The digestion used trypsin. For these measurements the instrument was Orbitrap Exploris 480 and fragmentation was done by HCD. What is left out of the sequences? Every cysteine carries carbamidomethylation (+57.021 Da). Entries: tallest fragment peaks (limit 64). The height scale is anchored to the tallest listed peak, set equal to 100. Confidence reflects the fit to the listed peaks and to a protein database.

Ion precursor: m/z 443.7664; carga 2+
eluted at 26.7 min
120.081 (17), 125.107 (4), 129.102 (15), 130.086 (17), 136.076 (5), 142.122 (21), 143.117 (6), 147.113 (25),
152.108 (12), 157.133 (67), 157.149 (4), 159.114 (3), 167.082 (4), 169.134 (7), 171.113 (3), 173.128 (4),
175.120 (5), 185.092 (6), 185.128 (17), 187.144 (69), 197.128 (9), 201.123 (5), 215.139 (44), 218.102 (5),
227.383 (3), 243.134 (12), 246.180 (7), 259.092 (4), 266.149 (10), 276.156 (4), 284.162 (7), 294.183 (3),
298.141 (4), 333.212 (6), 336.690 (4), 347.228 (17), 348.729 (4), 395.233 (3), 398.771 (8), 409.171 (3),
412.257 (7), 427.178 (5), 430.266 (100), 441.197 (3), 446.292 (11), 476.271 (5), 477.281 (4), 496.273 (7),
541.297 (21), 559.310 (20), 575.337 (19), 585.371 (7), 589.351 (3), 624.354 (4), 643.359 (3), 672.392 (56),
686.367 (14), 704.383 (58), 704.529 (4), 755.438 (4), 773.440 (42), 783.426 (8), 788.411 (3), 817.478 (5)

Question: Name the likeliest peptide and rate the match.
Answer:
- LTIEPSVK, 0.99

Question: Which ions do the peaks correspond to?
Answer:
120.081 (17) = ?, 125.107 (4) = ?, 129.102 (15) = y1-H2O, 130.086 (17) = y1-NH3, 136.076 (5) = ?, 142.122 (21) = ?, 143.117 (6) = ?, 147.113 (25) = y1,
152.108 (12) = ?, 157.133 (67) = ?, 157.149 (4) = ?, 159.114 (3) = ?, 167.082 (4) = internal PS-H2O, 169.134 (7) = ?, 171.113 (3) = ?, 173.128 (4) = ?,
175.120 (5) = ?, 185.092 (6) = internal PS, 185.128 (17) = ?, 187.144 (69) = a2, 197.128 (9) = b2-H2O, 201.123 (5) = ?, 215.139 (44) = b2, 218.102 (5) = ?,
227.383 (3) = ?, 243.134 (12) = internal IE, 246.180 (7) = y2, 259.092 (4) = ?, 266.149 (10) = internal PSV-H2O, 276.156 (4) = ?, 284.162 (7) = internal PSV, 294.183 (3) = ?,
298.141 (4) = ?, 333.212 (6) = y3, 336.690 (4) = ?, 347.228 (17) = ?, 348.729 (4) = ?, 395.233 (3) = ?, 398.771 (8) = ?, 409.171 (3) = ?,
412.257 (7) = y4-H2O, 427.178 (5) = ?, 430.266 (100) = y4, 441.197 (3) = ?, 446.292 (11) = ?, 476.271 (5) = ?, 477.281 (4) = ?, 496.273 (7) = ?,
541.297 (21) = y5-H2O, 559.310 (20) = y5, 575.337 (19) = ?, 585.371 (7) = ?, 589.351 (3) = ?, 624.354 (4) = ?, 643.359 (3) = ?, 672.392 (56) = y6,
686.367 (14) = ?, 704.383 (58) = ?, 704.529 (4) = ?, 755.438 (4) = ?, 773.440 (42) = y7, 783.426 (8) = ?, 788.411 (3) = ?, 817.478 (5) = ?

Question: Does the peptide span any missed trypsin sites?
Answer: The peptide contains none.

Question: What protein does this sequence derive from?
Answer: Chain length determinant protein (wzzB, P76372, Escherichia coli), residues 119 to 126.

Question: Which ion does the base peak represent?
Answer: Assignment for m/z 430.266: y4, i.e. the last 4 residues (PSVK), charge 1+.